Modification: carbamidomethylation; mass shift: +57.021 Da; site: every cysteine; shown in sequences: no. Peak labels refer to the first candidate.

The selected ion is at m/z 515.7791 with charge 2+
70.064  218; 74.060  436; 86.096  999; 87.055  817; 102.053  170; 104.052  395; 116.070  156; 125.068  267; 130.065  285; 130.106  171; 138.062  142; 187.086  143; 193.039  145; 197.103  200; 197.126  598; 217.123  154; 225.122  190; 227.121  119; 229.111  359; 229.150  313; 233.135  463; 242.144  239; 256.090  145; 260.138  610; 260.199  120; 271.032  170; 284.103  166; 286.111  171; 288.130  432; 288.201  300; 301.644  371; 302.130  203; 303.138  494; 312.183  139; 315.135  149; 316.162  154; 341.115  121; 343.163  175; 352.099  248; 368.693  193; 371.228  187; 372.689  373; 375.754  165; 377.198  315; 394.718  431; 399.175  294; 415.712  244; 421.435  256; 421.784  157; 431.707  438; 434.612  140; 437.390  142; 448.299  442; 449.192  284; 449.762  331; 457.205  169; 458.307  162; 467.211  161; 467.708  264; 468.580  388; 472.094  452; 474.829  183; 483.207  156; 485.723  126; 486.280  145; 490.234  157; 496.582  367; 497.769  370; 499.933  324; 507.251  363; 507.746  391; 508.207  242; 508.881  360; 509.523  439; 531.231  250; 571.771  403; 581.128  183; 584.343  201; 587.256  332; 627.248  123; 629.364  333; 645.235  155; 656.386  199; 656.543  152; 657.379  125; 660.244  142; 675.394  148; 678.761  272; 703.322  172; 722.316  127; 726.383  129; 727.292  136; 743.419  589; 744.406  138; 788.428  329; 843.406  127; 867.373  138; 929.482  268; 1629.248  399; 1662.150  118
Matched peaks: y2 +IR 288.201, y4 +AV 458.307, y6 +NG 629.364, y7 +N 743.419, y8 +W 929.482, b2 +TW 288.130, y7-NH3 726.383, b6-NH3 627.248, a1 74.060, a2 260.138, parent-NH3++ 507.251, imm. L/I 86.096, imm. N 87.055
Leading candidate: TWNNGAVIR
P(correct): 0.99
Mods: none; Precursor mass error: +7.8 ppm; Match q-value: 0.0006; From protein: 6-phosphogluconate dehydrogenase, NAD(+)-dependent, decarboxylating (gnd, I3R5R3); Organism: Haloferax mediterranei; Stretches of unproven order: N4-G5, A6-V7, I8-R9

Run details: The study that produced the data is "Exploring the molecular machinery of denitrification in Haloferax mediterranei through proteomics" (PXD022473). The sample was sourced from Haloferax mediterranei ATCC 33500. The study characterises the membrane proteome of the haloarchaeon Haloferax mediterranei grown anaerobically with nitrate (denitrifying conditions). Membranes were solubilised with Triton X-100 into micelles, which were enriched for denitrification enzymes by two anion-exchange chromatography steps, and the crude extract and eluates were analysed by LC-MS/MS. Proteins were digested with trypsin. The spectra were recorded with CID fragmentation.